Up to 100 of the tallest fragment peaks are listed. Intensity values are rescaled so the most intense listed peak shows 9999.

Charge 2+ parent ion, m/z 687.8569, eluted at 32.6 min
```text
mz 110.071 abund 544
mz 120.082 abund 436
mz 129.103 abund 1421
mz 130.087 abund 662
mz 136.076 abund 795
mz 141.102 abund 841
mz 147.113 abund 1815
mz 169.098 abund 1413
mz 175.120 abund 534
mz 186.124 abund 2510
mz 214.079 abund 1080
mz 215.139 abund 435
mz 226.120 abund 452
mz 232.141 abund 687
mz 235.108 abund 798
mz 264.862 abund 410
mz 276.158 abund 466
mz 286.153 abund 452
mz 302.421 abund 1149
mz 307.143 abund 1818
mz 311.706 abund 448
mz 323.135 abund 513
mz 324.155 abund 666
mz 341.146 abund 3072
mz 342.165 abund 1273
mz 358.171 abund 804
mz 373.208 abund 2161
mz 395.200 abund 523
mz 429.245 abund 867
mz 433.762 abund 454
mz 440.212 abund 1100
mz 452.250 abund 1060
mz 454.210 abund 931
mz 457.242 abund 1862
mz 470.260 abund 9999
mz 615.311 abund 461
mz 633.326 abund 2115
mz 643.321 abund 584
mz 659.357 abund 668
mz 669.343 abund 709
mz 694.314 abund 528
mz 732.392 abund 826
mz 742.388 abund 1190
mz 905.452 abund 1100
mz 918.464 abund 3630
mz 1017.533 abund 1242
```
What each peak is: 147.113 y1, 276.158 y2, 373.208 y3, 470.260 y4, 633.326 y5, 732.392 y6, 918.464 y7, 1017.533 y8, 358.171 b3, 457.242 b4, 643.321 b5, 742.388 b6, 905.452 b7, 129.103 y1-H2O, 130.087 y1-NH3, 452.250 y4-H2O, 615.311 y5-H2O, 341.146 b3-NH3, 440.212 b4-NH3, 429.245 a4, 286.153 internal-VW, 324.155 internal-PPE, 136.076 Y immonium
Candidates:
1. GDK[+57.0215]VWVYPPEK	50%
2. [+57.0215]-GDKVWVYPPEK	20%
Same sequence; the site is what is uncertain.

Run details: Sample: Homo sapiens. Recorded for this sample: material: synovial fluid; clinical group: knee osteoarthritis. The proteins had been digested by trypsin. Peptides were fragmented with HCD and the spectra were recorded on Q Exactive HF-X.